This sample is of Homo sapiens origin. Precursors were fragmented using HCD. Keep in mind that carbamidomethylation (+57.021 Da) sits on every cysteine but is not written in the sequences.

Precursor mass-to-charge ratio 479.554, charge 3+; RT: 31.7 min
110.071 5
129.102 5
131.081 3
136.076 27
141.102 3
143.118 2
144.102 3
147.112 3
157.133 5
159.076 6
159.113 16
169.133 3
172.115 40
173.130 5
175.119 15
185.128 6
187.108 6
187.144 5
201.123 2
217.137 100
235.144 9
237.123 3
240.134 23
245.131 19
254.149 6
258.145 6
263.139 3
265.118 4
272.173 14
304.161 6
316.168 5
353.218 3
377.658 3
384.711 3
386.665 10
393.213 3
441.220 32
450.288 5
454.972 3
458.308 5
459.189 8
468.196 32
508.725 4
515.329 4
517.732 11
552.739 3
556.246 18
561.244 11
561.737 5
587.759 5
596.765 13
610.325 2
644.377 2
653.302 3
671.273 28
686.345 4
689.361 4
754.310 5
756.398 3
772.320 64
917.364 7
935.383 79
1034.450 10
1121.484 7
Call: MLASVYTDDHER, 0.99
Elemental formula: C60H93N17O22S; Monoisotopic mass: 1435.6402 Da; Protein match: Chromaffin granule amine transporter (SLC18A1, P54219); Species: Homo sapiens; Neutral mass: 1435.640 Da; Residues whose order the peaks leave open: none
Ion assignments:
110.071 5 imm. H
129.102 5 unassigned
131.081 3 internal-AS-CO
136.076 27 imm. Y
141.102 3 unassigned
143.118 2 unassigned
144.102 3 unassigned
147.112 3 unassigned
157.133 5 internal-LA-CO
159.076 6 internal-AS
159.113 16 internal-SV-CO
169.133 3 unassigned
172.115 40 unassigned
173.130 5 unassigned
175.119 15 y1
185.128 6 internal-LA
187.108 6 internal-SV
187.144 5 unassigned
201.123 2 unassigned
217.137 100 a2
235.144 9 internal-VY-CO
237.123 3 internal-YT-CO
240.134 23 internal-ASV-H2O
245.131 19 b2
254.149 6 unassigned
258.145 6 internal-ASV
263.139 3 internal-VY
265.118 4 internal-YT
272.173 14 unassigned
304.161 6 y2
316.168 5 b3
353.218 3 unassigned
377.658 3 y6-H2O^2
384.711 3 unassigned
386.665 10 y6^2
393.213 3 unassigned
441.220 32 y3
450.288 5 unassigned
454.972 3 unassigned
458.308 5 unassigned
459.189 8 y7-H2O^2
468.196 32 y7^2
508.725 4 y8-H2O^2
515.329 4 unassigned
517.732 11 y8^2
552.739 3 unassigned
556.246 18 y4
561.244 11 y9^2
561.737 5 unassigned
587.759 5 y10-H2O^2
596.765 13 y10^2
610.325 2 unassigned
644.377 2 unassigned
653.302 3 y11^2
671.273 28 y5
686.345 4 unassigned
689.361 4 unassigned
754.310 5 y6-H2O
756.398 3 unassigned
772.320 64 y6
917.364 7 unassigned
935.383 79 y7
1034.450 10 y8
1121.484 7 y9